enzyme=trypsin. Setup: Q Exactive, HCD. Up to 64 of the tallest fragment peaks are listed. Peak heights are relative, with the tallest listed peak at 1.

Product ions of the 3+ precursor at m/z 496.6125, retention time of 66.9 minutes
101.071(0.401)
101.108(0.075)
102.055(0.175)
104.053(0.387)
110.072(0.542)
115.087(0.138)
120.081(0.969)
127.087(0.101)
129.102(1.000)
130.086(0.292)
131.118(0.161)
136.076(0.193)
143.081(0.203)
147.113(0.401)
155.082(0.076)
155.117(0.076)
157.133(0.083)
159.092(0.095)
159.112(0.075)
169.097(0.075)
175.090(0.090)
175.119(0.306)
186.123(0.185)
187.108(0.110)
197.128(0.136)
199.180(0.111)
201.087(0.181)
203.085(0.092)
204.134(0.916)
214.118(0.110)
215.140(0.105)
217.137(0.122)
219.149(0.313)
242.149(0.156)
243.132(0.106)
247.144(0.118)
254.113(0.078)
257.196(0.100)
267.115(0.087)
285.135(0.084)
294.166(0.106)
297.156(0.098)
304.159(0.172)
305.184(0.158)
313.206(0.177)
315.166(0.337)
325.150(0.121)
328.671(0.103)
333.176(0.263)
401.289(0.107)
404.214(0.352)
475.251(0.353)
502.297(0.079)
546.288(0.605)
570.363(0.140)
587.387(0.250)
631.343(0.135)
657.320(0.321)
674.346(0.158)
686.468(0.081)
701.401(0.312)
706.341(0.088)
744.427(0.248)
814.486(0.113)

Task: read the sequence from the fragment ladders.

The precursor ion (m/z 496.6125, charge 3+) has a neutral mass of 1486.816 Da.

y ladder as read from the C-terminus, with water plus a proton (19.018) as the base:
y1 147.113: +128.095 = K
y2 204.134: +57.021 = G
y3 333.176: +129.042 = E
y4 404.214: +71.038 = A
y5 475.251: +71.037 = A
y6 546.288: +71.037 = A
y7 674.346: +128.058 = Q
From the final y ion to the whole peptide (MH+): 813.48 = unidentified residues

b series, read from the N-terminus, beginning at a proton (1.007):
b2 257.196: +256.189 = possibly K + K
b 570.363: +313.167 = unidentified residues
b 701.401: +131.038 = M
b 814.486: +113.085 = L/I

Result: <gap 256.189><gap 313.167>MLQAAAEGK, incomplete where a mass is shown. Mass does not tell L from I, so L stands for either.

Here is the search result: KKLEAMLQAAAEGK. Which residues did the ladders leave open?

- KK: calculated 256.190, observed 256.189
- LEA: calculated 313.164, observed 313.167
Total: 1486.818 Da calculated, 1486.816 Da from the precursor.

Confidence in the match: 99%
Labelled peaks:
101.07 immonium Q
101.11 a1
102.06 immonium E
104.05 immonium M
115.09 internal AA-CO
129.10 b2^2
130.09 y1-NH3
143.08 internal AA
147.11 y1
175.09 internal AM-CO
186.12 y2-H2O
187.11 y2-NH3
201.09 internal EA
203.09 internal AM
204.13 y2
214.12 internal AAA
215.14 internal LE-CO
242.15 internal LQ
243.13 internal LE
257.20 b2
315.17 y3-H2O
328.67 y7-H2O^2
333.18 y3
404.21 y4
475.25 y5
546.29 y6
570.36 b5
657.32 y7-NH3
674.35 y7
701.40 b6
814.49 b7